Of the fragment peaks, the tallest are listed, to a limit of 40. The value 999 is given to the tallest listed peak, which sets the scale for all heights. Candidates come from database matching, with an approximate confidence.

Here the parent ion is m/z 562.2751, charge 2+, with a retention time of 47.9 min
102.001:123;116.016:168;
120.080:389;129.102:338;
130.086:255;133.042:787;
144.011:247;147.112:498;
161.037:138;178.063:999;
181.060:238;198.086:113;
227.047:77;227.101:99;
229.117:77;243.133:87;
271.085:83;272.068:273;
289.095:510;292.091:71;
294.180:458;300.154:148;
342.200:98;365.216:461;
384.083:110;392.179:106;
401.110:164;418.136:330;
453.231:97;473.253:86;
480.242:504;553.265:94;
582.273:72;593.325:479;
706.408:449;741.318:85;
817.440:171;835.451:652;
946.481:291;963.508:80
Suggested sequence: C(+57.02)QELLDAFK
Conf.: very strong, 99%
Modifications: carbamidomethylation on C1
Monoisotopic mass: 1122.5379 Da
Error: -2.0 ppm
Intensity explained: 75%
Bond coverage: 8 of 8
Termini: one end was not made by the enzyme
Order not fixed by the main ion series: none
Peak annotations:
imm(F)	120.080
y1-H2O	129.102
y1-NH3	130.086
a1	133.042
y1	147.112
internal LD	229.117
internal EL	243.133
b2-H2O	271.085
b2-NH3	272.068
b2	289.095
y2	294.180
internal LDA	300.154
internal LLD	342.200
y3	365.216
b3-NH3	401.110
b3	418.136
y8-H2O(2+)	473.253
y4	480.242
p-H2O(2+)	553.265
y5	593.325
y6	706.408
b6-H2O	741.318
y7-H2O	817.440
y7	835.451
y8-NH3	946.481
y8	963.508

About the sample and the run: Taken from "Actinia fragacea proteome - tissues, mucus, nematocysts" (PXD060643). Taxon: Actinia fragacea. Sample details: extract: SDT buffer protein extract, trypsin digest. Proteolytic enzyme: trypsin. Acquisition details: instrument Q Exactive HF, fragmentation HCD.